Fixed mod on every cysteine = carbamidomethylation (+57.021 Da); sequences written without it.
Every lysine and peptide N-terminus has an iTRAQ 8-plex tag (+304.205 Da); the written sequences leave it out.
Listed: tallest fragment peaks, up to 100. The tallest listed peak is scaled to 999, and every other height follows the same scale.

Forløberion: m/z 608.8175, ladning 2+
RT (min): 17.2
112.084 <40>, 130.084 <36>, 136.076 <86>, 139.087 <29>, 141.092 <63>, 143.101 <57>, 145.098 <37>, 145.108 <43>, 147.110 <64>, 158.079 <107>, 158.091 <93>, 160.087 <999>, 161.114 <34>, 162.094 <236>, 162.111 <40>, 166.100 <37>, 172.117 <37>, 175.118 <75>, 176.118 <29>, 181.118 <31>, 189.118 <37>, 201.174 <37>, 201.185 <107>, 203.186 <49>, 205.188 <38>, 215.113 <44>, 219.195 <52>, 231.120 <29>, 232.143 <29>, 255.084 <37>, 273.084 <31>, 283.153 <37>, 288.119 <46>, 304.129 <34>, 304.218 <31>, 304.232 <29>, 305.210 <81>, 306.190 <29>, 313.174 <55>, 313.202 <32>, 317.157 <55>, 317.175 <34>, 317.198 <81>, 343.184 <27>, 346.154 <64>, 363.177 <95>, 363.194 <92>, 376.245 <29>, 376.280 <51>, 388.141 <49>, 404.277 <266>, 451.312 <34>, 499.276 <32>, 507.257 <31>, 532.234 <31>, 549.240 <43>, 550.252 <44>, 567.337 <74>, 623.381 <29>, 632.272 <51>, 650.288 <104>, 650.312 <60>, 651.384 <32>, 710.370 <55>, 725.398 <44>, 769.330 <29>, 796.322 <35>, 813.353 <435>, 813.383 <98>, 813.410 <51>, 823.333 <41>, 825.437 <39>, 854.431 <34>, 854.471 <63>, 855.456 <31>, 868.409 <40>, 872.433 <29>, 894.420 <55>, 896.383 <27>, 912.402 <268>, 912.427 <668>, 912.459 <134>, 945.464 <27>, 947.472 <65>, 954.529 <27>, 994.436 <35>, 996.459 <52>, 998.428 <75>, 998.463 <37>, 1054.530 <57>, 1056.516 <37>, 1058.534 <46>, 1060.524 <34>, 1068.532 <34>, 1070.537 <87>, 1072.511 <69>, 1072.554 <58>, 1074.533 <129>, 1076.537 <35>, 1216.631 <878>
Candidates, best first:
#1 VYTGEMGR (very high, 99%)
Modifications: only the fixed ones; Elemental formula: C45[13C]7H85N14[15N]O16S; Calculated monoisotopic mass: 1215.6225 Da; Error: -1.7 ppm; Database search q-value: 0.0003; From protein: NADPH--cytochrome P450 reductase (Por, P37040); Taxon: Mus musculus; Order not fixed by the main ion series: none
Annotated peaks: y1 175.118, y2 232.143, y3 363.177, y5 549.240, y6 650.288, y7 813.353, b1 404.277, b2 567.337, b4 725.398, b5 854.471, y1-NH3 158.091, y2-NH3 215.113, y3-NH3 346.154, y6-H2O 632.272, y7-NH3 796.322, a1 376.280, immonium Y 136.076, whole tag 305.210

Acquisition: The analysed material came from Mus musculus. The protein sample was treated with trypsin for digestion. Analysis was carried out on TripleTOF 5600.